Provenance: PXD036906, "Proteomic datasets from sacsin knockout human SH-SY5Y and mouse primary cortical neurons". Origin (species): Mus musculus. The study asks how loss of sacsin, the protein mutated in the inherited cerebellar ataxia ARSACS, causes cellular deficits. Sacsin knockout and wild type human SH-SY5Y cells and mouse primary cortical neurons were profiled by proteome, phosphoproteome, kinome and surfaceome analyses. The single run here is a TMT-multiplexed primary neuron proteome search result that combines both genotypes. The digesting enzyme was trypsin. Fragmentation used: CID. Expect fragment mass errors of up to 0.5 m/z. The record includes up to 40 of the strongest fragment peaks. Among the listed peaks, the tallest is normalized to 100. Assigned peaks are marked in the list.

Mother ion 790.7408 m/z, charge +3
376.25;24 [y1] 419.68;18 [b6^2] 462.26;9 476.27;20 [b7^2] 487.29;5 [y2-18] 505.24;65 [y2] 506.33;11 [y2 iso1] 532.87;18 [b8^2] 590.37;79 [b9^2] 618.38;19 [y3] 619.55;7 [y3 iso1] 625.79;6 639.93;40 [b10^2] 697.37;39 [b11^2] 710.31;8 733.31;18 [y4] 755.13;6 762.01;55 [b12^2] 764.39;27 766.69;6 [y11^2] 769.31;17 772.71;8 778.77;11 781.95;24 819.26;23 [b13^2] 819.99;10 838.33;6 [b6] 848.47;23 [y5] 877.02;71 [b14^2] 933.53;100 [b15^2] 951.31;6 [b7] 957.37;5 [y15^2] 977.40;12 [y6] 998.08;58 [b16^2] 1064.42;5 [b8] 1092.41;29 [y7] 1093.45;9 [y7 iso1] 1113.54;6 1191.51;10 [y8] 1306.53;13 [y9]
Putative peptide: [TMT6plex]-LDHDGAILDVDEDDIEK[TMT6plex] (99%)
Elemental formula: C96[13C]8H166N22[15N]2O38
Calculated monoisotopic mass: 2369.2004 Da
Error: +0.1 ppm
Bond coverage: 12 of 16
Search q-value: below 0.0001
From protein: Unconventional myosin-XVIIIa (Myo18a, Q9JMH9)
Position in protein: 382-398
Organism: Mus musculus
Neutral mass: 2369.201 Da